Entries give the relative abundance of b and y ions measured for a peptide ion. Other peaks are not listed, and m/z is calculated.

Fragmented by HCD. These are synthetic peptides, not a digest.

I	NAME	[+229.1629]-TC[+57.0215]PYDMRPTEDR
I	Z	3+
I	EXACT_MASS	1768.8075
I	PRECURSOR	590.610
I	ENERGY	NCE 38
M/Z,RA,label
175.119,43,y1
290.146,24,y2
309.148,5,y5²⁺
331.218,10,b1
387.199,2,y6²⁺
419.188,1,y3
452.719,100,y7²⁺
491.249,30,b2
510.232,2,y8²⁺
520.236,4,y4
577.270,5,b7²⁺
588.301,2,b3
617.289,35,y5
640.290,4,y10²⁺
720.306,1,y11²⁺
740.842,4,b10²⁺
751.365,5,b4
798.355,6,b11²⁺
866.392,44,b5
997.432,2,b6

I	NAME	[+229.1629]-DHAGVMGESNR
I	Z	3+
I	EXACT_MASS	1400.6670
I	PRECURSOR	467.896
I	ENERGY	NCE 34
M/Z,RA,label
175.119,8,y1
241.632,43,b2²⁺
277.150,30,b3²⁺
289.162,2,y2
305.661,100,b4²⁺
345.197,13,b1
347.153,2,y6²⁺
355.195,24,b5²⁺
376.194,16,y3
420.715,2,b6²⁺
449.226,1,b7²⁺
482.256,46,b2
505.237,10,y4
553.293,9,b3
562.258,77,y5
610.315,35,b4
693.298,60,y6
709.383,13,b5
792.367,8,y7
849.388,18,y8
920.425,2,y9

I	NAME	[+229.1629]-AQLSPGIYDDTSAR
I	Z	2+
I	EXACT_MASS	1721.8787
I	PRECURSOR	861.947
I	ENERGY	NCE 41
M/Z,RA,label
175.119,76,y1
246.156,9,y2
301.207,68,b1
333.188,10,y3
429.266,100,b2
434.236,89,y4
542.350,39,b3
549.263,44,y5
629.382,40,b4
664.290,6,y6
783.456,28,b6
827.353,5,y7
896.540,9,b7
940.437,3,y8
997.458,5,y9
1059.604,1,b8
1094.511,17,y10
1174.631,1,b9
1181.543,7,y11
1289.657,2,b10
1294.627,4,y12
1422.686,2,y13

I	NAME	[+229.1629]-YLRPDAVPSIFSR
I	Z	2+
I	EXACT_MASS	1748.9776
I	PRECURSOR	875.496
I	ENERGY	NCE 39
M/Z,RA,label
175.119,88,y1
262.151,10,y2
393.234,29,b1
409.219,9,y3
473.271,8,b6²⁺
506.318,22,b2
614.848,32,b9²⁺
662.419,23,b3
671.390,7,b10²⁺
706.388,13,y6
744.924,11,b11²⁺
788.440,18,b12²⁺
874.498,72,b5
876.494,100,y8
945.536,15,b6
1044.604,11,b7
1088.573,44,y10

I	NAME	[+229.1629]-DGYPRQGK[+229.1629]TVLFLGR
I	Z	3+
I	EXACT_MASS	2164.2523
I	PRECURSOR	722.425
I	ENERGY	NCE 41
M/Z,RA,label
175.119,100,y1
232.140,24,y2
345.197,44,b1
402.219,32,b2
409.722,8,b5²⁺
492.293,15,y4
565.282,57,b3
605.377,16,y5
610.390,7,y9²⁺
674.419,8,y10²⁺
704.445,8,y6
731.414,5,b9²⁺
780.949,15,b10²⁺
800.996,12,y12²⁺
805.493,8,y7
837.491,13,b11²⁺
911.025,53,b12²⁺
996.078,21,b14²⁺
1219.772,4,y9
1347.831,4,y10

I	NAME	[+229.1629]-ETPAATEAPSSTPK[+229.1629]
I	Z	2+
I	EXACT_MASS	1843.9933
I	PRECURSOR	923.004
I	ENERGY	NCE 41
M/Z,RA,label
359.213,59,b1
376.276,17,y1
460.260,44,b2
473.328,100,y2
557.313,2,b3
574.376,9,y3
628.350,21,b4
661.408,7,y4
699.387,17,b5
748.440,3,y5
800.435,10,b6
845.493,24,y6
916.530,7,y7
929.478,19,b7
1000.515,12,b8
1045.573,2,y8
1146.620,2,y9
1217.657,1,y10
1385.747,2,y12

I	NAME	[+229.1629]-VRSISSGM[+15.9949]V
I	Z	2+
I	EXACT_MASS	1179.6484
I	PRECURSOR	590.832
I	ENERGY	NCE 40
M/Z,RA,label
118.086,24,y1
265.122,11,y2
329.239,70,b1
343.232,7,b4²⁺
386.748,13,b5²⁺
430.264,19,b6²⁺
458.774,100,b7²⁺
485.340,7,b2
532.292,31,b8²⁺
572.372,5,b3
685.456,3,b4
772.488,5,b5
859.520,12,b6
916.541,48,b7

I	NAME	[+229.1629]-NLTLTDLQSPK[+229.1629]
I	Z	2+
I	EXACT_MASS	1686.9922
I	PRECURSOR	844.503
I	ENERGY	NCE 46
M/Z,RA,label
344.213,100,b1
376.276,24,y1
457.297,40,b2
473.328,42,y2
558.345,40,b3
560.361,8,y3
671.429,11,b4
688.419,1,y4
772.477,4,b5
801.503,2,y5
887.504,26,b6
1000.588,2,b7

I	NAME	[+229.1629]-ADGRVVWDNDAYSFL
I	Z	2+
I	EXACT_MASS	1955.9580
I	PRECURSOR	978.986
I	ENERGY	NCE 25
M/Z,RA,label
279.170,14,y2
301.207,5,b1
366.202,5,y3
416.234,44,b2
507.290,3,b7²⁺
529.266,5,y4
564.804,61,b8²⁺
600.303,2,y5
621.825,6,b9²⁺
629.357,2,b4
679.339,100,b10²⁺
714.857,30,b11²⁺
728.425,3,b5
796.389,62,b12²⁺
827.494,11,b6
829.373,3,y7
839.905,80,b13²⁺
913.439,62,b14²⁺
1013.573,6,b7
1128.600,16,b8
1130.479,2,y9
1242.643,2,b9
1357.670,5,b10
1428.707,5,b11
1541.738,14,y13
1591.770,2,b12
1678.802,3,b13

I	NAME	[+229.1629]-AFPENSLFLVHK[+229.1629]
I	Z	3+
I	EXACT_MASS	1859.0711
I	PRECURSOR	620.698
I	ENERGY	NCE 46
M/Z,RA,label
257.171,33,y2²⁺
301.207,37,b1
306.705,3,y3²⁺
376.276,73,y1
448.276,100,b2
513.335,58,y2
545.328,2,b3
612.403,18,y3
674.371,52,b4
725.487,6,y4
788.414,28,b5
872.556,4,y5
875.446,36,b6
988.530,10,b7
1135.599,3,b8

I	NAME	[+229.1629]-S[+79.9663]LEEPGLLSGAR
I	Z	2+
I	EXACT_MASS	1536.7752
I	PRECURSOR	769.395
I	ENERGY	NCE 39
M/Z,RA,label
175.119,52,y1
246.156,5,y2
303.178,8,y3
390.210,12,y4
397.169,18,b1
503.294,8,y5
616.378,4,y6
639.295,8,b3
673.399,6,y7
768.338,10,b4
770.452,100,y8
899.495,20,y9
922.412,7,b6
1028.537,12,y10
1141.621,8,y11

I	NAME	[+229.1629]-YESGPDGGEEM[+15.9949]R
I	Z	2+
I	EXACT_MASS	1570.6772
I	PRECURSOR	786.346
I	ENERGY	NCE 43
M/Z,RA,label
175.119,95,y1
322.154,10,y2
393.234,90,b1
522.276,100,b2
609.308,50,b3
666.330,58,b4
694.282,12,y6
763.382,5,b5
878.409,83,b6
935.431,12,b7
992.452,18,b8
1121.495,22,b9
1250.537,8,b10

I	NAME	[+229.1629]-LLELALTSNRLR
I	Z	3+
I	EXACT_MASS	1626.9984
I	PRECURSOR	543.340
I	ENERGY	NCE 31
M/Z,RA,label
175.119,80,y1
222.656,3,y3²⁺
279.677,5,y4²⁺
288.203,14,y2
323.193,8,y5²⁺
343.254,20,b1
373.717,16,y6²⁺
456.338,14,b2
465.778,9,y8²⁺
522.320,75,y9²⁺
558.347,4,y4
585.381,88,b3
586.841,11,y10²⁺
643.383,32,y11²⁺
645.379,13,y5
670.909,57,b10²⁺
698.465,63,b4
727.451,61,b11²⁺
746.427,22,y6
769.502,100,b5
859.511,8,y7
882.586,19,b6
930.548,4,y8
983.634,3,b7